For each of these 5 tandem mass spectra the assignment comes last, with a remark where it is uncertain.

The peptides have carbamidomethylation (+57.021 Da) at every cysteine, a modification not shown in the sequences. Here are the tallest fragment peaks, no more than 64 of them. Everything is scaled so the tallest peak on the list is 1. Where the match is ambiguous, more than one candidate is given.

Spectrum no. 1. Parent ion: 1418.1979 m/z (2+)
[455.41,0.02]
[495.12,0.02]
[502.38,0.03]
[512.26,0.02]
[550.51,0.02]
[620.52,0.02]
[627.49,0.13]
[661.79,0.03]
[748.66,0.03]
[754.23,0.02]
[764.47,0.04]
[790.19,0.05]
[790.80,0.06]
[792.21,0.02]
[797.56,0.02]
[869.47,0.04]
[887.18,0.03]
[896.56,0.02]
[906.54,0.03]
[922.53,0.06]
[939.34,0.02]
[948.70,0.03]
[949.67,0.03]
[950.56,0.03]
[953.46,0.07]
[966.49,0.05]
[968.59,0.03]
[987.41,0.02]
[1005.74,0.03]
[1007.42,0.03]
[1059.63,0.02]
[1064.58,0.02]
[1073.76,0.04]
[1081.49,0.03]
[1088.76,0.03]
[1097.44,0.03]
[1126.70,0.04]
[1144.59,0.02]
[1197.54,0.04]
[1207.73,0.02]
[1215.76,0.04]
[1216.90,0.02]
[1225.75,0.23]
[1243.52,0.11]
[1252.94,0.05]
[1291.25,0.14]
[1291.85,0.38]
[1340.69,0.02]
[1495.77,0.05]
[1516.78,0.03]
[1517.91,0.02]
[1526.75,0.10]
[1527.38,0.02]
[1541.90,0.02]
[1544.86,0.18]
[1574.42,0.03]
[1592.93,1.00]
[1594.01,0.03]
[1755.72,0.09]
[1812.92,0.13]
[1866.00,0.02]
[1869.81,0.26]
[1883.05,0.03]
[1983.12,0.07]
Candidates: {"VGSIEYFGLGGYPGFPLQYYPYYGK": "strong"}
Modifications: none; Precursor mass error: +6.4 ppm
Annotated peaks: 512.26 (y4-H2O), 627.49 (y5), 748.66 (y12^2), 948.70 (b9-H2O), 953.46 (y7), 966.49 (b9), 1005.74 (b10-H2O), 1081.49 (y8), 1225.75 (b12-H2O), 1243.52 (b12), 1291.85 (y10), 1340.69 (b13), 1495.77 (y12), 1516.78 (a15), 1526.75 (b15-H2O), 1544.86 (b15), 1592.93 (y13), 1594.01 (y13 13C), 1755.72 (y14), 1812.92 (y15), 1866.00 (b18-NH3), 1869.81 (y16), 1883.05 (b18), 1983.12 (y17)

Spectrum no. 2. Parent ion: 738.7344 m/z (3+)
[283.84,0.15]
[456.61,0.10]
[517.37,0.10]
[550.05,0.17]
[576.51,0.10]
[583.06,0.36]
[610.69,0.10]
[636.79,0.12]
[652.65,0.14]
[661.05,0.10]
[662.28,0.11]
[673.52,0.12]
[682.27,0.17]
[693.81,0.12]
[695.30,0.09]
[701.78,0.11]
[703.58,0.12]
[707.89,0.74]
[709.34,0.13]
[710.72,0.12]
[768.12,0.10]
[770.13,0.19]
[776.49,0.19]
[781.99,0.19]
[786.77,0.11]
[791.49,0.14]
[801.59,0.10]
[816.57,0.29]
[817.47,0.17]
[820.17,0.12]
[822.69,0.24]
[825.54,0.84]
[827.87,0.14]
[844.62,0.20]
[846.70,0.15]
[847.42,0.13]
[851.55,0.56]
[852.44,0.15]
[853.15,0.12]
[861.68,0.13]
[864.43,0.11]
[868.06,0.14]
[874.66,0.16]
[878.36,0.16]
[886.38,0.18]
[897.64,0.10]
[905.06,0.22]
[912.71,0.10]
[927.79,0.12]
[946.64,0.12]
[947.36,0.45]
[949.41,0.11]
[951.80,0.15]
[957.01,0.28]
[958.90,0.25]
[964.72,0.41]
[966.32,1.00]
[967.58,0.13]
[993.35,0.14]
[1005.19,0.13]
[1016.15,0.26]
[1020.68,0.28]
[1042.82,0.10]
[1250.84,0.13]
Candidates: {"ALVPAAELLESGVIDWDLFR": "strong"}
Modifications: none; Precursor mass error: +3.7 ppm
Annotated peaks: 576.51 (b12^2), 673.52 (b14-H2O^2), 781.99 (y13^2), 846.70 (y14^2), 851.55 (y6), 852.44 (y6 13C), 878.36 (b9), 947.36 (b18^2), 964.72 (y7), 966.32 (y17^2), 1020.68 (b19^2), 1250.84 (b13)

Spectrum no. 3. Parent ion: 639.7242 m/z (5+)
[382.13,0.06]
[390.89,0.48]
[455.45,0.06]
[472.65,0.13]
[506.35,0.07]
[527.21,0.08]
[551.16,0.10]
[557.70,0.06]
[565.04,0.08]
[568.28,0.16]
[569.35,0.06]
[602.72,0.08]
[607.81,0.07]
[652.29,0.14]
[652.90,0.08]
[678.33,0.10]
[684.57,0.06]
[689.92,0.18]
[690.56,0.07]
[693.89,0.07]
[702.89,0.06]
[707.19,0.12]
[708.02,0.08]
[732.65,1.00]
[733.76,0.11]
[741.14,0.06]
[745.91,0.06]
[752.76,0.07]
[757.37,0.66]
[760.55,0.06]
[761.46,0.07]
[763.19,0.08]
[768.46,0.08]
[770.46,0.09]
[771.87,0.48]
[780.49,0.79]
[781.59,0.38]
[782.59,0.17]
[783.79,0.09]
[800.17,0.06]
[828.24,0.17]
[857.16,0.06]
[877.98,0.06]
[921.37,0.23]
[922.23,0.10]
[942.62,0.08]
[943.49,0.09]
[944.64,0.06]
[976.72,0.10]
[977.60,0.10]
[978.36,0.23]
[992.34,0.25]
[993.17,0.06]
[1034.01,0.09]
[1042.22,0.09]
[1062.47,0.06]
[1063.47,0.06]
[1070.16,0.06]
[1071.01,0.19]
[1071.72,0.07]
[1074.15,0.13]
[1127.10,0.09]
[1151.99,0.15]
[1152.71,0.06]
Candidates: {"LGVTSDDVKNVIIWGNHSSTQYPDVNHAK": "strong"}
Modifications: none; Precursor mass error: +1.7 ppm
Annotated peaks: 390.89 (y7^2), 565.04 (b11^2), 568.28 (y5), 569.35 (y5 13C), 652.29 (y17^3), 689.92 (y18^3), 780.49 (y7), 781.59 (y7 13C), 828.24 (y15^2), 921.37 (y16^2), 943.49 (y8), 944.64 (y8 13C), 977.60 (y17^2), 1034.01 (y18^2), 1062.47 (b20^2)

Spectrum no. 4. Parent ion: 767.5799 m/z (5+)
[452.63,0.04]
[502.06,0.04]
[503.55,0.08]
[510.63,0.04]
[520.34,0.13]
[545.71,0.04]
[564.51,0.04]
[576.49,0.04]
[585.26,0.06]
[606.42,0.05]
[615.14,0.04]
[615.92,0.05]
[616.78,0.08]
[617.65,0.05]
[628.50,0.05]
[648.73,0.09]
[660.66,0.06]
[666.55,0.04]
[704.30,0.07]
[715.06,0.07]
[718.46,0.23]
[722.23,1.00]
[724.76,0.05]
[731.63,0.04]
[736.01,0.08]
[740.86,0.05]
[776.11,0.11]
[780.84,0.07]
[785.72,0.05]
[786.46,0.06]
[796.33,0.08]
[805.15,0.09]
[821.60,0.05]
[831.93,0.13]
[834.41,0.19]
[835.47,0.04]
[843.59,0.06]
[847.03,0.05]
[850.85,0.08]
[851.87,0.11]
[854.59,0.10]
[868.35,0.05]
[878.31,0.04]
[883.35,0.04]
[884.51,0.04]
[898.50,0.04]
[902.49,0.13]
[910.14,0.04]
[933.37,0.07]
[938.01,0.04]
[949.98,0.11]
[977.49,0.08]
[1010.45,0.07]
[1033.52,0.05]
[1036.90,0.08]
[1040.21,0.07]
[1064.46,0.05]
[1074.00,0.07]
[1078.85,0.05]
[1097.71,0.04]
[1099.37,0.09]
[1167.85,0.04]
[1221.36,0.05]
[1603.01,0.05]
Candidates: {"NDPHLCDFIETHYLNEQVEAIKELGDHITNLR": "strong"}
Modifications: only the fixed ones; Precursor mass error: +4.0 ppm
Annotated peaks: 503.55 (y4), 616.78 (y5), 648.73 (y11^2), 805.15 (y14^2), 834.41 (b7-H2O), 854.59 (y15^2), 902.49 (y23-H2O^3), 1040.21 (y18^2), 1064.46 (b17^2), 1167.85 (y10)

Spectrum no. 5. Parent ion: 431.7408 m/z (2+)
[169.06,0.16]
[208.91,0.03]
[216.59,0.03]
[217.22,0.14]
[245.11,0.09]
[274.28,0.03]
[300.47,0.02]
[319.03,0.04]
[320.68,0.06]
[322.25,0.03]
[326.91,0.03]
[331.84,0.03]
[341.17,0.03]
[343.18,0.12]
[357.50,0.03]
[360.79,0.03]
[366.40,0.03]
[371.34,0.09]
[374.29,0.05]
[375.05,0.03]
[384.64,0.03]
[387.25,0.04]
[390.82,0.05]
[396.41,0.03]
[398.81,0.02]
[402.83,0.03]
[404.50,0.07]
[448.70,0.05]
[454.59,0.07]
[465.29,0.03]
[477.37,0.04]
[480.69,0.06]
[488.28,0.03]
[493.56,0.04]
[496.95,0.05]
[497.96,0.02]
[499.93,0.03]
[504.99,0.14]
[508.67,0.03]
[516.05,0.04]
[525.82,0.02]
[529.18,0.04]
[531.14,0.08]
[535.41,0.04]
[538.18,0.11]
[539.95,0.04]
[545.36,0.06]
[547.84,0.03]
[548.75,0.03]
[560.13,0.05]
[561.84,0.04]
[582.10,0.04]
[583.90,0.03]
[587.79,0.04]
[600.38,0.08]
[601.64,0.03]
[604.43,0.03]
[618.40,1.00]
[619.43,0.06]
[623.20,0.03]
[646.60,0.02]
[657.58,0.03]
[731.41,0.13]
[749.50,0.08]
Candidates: {"IMSSPLSK": "weak"}
Annotated peaks: 217.22 (a2 or y2-NH3), 245.11 (b2), 600.38 (y6-H2O), 618.40 (y6), 619.43 (y6 13C), 731.41 (y7-H2O), 749.50 (y7)

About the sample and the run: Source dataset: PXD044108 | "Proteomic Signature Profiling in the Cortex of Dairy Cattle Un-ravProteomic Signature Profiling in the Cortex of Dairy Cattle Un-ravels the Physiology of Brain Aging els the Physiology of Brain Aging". Species sampled: Bos taurus. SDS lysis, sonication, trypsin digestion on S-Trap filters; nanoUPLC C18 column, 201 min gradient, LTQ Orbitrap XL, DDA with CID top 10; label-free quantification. The proteins underwent trypsin digestion. Method used for fragmentation: CID. MS2 resolution: low (0.5 m/z tolerance).